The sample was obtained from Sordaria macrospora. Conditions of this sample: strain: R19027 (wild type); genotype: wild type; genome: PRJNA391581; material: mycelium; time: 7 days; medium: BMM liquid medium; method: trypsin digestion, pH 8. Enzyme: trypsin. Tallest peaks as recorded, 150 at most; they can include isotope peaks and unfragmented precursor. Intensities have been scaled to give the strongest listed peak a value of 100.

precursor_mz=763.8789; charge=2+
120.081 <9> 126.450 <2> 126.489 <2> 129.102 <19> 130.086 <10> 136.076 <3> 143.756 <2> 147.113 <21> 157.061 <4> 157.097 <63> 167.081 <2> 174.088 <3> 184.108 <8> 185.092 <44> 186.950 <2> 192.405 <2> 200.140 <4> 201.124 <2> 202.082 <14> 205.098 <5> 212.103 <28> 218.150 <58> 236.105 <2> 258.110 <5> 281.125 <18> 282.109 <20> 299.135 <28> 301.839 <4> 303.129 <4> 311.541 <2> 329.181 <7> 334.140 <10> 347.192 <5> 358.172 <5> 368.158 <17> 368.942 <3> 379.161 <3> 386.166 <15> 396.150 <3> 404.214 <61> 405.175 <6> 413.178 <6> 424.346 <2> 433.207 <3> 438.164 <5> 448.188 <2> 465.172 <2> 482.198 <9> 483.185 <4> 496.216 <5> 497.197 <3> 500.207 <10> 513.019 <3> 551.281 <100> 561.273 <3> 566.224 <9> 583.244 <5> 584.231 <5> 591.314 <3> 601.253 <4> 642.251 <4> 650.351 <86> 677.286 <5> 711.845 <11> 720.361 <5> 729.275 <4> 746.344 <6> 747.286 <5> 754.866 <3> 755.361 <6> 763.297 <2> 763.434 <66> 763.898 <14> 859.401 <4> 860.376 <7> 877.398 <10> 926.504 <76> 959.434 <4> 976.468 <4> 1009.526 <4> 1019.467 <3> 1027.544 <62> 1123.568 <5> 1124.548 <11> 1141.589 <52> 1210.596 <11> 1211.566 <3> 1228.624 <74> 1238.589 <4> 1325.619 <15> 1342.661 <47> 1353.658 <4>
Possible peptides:
  SPNSNTYIVFGEAK | 0.99
Theoretical neutral mass: 1525.7413 Da
Precursor error: +1.3 ppm
Intensity explained: 87%
Bonds covered: 12 of 13
From protein: Nascent polypeptide-associated complex subunit alpha (SMACR_01320, A0A8S8ZSP6)
Position in protein: 93-106
Interpreted peaks: 120.081 (imm(F)); 129.102 (y1-H2O); 130.086 (y1-NH3); 136.076 (imm(Y)); 147.113 (y1); 157.097 (a2); 167.081 (b2-H2O); 174.088 (internal-NS-CO); 184.108 (internal-PN-CO); 185.092 (b2); 200.140 (y2-H2O); 201.124 (y2-NH3); 202.082 (internal-NS); 205.098 (internal-FG); 212.103 (internal-PN); 218.150 (y2); 258.110 (internal-GEA); 281.125 (b3-H2O); 282.109 (b3-NH3); 299.135 (b3); 303.129 (internal-SNT); 329.181 (y3-H2O); 334.140 (internal-FGE); 347.192 (y3); 358.172 (a4); 368.158 (b4-H2O); 379.161 (internal-NTY); 386.166 (b4); 404.214 (y4); 405.175 (internal-FGEA); 413.178 (internal-PNSN); 433.207 (internal-VFGE); 482.198 (b5-H2O); 483.185 (b5-NH3); 500.207 (b5); 551.281 (y5); 583.244 (b6-H2O); 584.231 (b6-NH3); 601.253 (b6); 650.351 (y6); 677.286 (internal-PNSNTY); 711.845 (y13-NH3++); 720.361 (y13++); 747.286 (b7-NH3); 754.866 (precursor-H2O++); 755.361 (precursor-NH3++); 859.401 (b8-H2O); 860.376 (b8-NH3); 877.398 (b8); 926.504 (y8); 959.434 (b9-NH3); 976.468 (b9); 1009.526 (y9-H2O); 1027.544 (y9); 1123.568 (y10-H2O); 1124.548 (y10-NH3); 1141.589 (y10); 1210.596 (y11-H2O); 1228.624 (y11); 1325.619 (y12-NH3); 1342.661 (y12)